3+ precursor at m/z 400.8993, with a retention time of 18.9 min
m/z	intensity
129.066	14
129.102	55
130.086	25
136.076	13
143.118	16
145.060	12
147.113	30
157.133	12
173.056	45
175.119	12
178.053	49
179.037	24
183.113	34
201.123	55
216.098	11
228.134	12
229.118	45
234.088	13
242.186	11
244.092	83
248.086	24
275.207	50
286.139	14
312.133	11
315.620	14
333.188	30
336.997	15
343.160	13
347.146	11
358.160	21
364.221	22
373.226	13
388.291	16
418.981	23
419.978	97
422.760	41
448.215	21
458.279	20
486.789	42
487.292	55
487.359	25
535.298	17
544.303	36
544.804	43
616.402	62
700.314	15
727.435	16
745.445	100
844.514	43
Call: LDGAVEEVIKK
ID confidence: firm
Elemental formula: C53H93N13O18
Calculated monoisotopic mass: 1199.6762 Da
Backbone bonds with an ion: 10 of 10
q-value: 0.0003
Precursor neutral mass: 1199.676 Da
Fragment ions:
129.066	14	internal-GA
129.102	55	y1-H2O+
130.086	25	y1-NH3+
136.076	13	none
143.118	16	none
145.060	12	internal-DG-CO
147.113	30	y1+
157.133	12	none
173.056	45	internal-DG
175.119	12	none
178.053	49	none
179.037	24	none
183.113	34	none
201.123	55	a2+
216.098	11	none
228.134	12	internal-GAV
229.118	45	b2+
234.088	13	none
242.186	11	internal-IK
244.092	83	internal-DGA
248.086	24	none
275.207	50	y2+
286.139	14	b3+
312.133	11	none
315.620	14	none
333.188	30	none
336.997	15	none
343.160	13	internal-DGAV
347.146	11	none
358.160	21	internal-VEE
364.221	22	y6-H2O++
373.226	13	y6++
388.291	16	y3+
418.981	23	none
419.978	97	none
422.760	41	y7++
448.215	21	none
458.279	20	y8++
486.789	42	y9++
487.292	55	none
487.359	25	y4+
535.298	17	y10-H2O++
544.303	36	y10++
544.804	43	y10++ isotope
616.402	62	y5+
700.314	15	none
727.435	16	y6-H2O+
745.445	100	y6+
844.514	43	y7+

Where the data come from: Proteins briefly run into SDS-PAGE, excised as a single band, trypsin-digested; peptides analysed by LC-MS/MS on an Orbitrap Astral. Experimental condition: material: biological traces on historical clothing; extract: SDS-PAGE single band, trypsin digest. Proteolysis was carried out with trypsin. Spectra were acquired on Orbitrap Astral.